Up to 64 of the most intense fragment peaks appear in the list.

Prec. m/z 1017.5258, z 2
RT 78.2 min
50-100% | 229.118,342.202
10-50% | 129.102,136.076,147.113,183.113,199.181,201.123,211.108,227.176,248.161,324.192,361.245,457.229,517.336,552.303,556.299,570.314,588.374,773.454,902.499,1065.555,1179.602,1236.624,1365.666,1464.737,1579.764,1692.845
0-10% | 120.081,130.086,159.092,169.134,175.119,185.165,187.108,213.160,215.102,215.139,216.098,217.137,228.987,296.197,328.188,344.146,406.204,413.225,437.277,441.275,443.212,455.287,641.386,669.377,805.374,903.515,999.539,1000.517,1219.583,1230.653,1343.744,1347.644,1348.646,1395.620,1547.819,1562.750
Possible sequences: unassigned
Precursor neutral mass: 2033.037 Da

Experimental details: Sample conditions: organism: Metallosphaera javensis; material: whole cells; treatment: none (host monoculture). For digestion, trypsin was used. The fragmentation method was HCD, and the measurements were made on Orbitrap Exploris 480.